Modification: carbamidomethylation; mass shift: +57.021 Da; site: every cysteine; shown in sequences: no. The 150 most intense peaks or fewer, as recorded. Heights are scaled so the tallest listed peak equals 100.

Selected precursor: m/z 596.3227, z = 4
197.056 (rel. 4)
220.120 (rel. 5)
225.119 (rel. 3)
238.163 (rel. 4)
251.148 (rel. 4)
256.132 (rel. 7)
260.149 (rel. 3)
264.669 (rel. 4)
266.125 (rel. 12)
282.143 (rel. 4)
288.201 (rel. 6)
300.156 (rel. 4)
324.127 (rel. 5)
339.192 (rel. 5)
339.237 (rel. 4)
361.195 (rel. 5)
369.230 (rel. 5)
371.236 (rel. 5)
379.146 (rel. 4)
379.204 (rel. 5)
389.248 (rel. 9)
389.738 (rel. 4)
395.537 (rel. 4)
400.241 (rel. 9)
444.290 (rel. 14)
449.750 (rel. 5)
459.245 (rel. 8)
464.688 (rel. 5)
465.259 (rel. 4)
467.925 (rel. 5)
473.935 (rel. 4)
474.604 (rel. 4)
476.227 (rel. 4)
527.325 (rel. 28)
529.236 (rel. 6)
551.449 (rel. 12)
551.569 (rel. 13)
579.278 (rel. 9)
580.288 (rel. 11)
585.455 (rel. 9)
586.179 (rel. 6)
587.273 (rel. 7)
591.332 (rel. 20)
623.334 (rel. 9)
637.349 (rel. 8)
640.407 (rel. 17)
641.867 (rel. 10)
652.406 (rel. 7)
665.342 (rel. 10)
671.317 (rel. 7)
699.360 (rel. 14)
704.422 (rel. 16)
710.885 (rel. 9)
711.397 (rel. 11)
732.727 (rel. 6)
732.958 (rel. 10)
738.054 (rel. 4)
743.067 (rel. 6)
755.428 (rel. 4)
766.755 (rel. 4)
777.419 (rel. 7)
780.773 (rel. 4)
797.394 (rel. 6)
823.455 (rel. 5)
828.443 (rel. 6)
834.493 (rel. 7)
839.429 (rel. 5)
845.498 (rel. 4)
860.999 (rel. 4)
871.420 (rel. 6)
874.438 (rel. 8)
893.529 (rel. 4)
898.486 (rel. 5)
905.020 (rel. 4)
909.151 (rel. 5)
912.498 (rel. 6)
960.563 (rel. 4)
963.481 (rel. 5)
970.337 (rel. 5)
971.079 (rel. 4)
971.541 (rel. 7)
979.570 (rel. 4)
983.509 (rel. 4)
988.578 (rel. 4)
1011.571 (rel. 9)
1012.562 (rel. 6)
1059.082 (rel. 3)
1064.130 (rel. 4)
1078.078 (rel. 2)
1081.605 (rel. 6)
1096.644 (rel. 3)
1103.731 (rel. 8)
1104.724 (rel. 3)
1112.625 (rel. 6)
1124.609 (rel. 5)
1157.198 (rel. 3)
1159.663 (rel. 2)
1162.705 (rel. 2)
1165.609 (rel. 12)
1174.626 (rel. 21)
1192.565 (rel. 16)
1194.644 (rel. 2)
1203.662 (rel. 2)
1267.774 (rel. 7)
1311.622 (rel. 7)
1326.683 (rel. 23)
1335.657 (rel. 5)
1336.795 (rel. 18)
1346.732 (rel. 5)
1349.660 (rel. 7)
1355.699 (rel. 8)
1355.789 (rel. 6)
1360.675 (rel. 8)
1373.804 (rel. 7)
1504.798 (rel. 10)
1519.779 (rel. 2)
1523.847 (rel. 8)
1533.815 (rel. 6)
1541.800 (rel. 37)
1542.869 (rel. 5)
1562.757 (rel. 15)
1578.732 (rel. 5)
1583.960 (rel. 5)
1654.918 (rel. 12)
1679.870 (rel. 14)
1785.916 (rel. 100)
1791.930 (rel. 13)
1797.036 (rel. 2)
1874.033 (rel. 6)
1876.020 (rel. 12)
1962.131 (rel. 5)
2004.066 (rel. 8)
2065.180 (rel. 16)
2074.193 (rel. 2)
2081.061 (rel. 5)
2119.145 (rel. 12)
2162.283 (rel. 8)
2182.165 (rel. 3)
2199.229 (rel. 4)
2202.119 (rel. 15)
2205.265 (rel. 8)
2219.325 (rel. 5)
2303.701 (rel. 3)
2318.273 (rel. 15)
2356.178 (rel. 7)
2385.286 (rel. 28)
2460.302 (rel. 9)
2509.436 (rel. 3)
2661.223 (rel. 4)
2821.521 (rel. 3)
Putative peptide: HQIEGVIADHGLTLGHLM[+15.9949]GVLR
Estimated probability: 0.99
Runners-up: none
Elemental formula: C104H172N32O30S | Error: -0.9 ppm | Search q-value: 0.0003 | Observed mass: 2381.262 Da | Peptide ends: one end was not made by the enzyme
Explained peaks: 266.125 -> b2 | 288.201 -> y2 | 361.195 -> b3-18 | 379.204 -> b3 | 444.290 -> y4 | 449.750 -> y8(2+) | 473.935 -> y13(3+) | 527.325 -> y5-64 | 579.278 -> b11(2+) | 591.332 -> y5 | 640.407 -> y6-64 | 641.867 -> y12(2+) | 704.422 -> y6 | 777.419 -> b7 | 834.493 -> y8-64 | 898.486 -> y8 | 963.481 -> b9 | 1011.571 -> y9 | 1059.082 -> y20(2+) | 1112.625 -> y10 | 1355.789 -> y13-64 | 1541.800 -> b15 | 1791.930 -> b17 | 2004.066 -> y19

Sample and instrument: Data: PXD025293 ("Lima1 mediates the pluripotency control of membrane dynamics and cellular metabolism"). Species: Mus musculus. The study examines the role of Lima1 in mouse embryos and pluripotent stem cells, including its control by the naive pluripotency circuit and its function in membrane blebbing and mitochondrial energetics. This proteomics dataset identifies potential Lima1 interactors by proximity-dependent biotinylation followed by enrichment of biotinylated peptides. Proteins were digested with trypsin. Which instrument? timsTOF Pro. These are deconvoluted peaks, so an ion of higher charge, the precursor included, can appear at its 1+ m/z.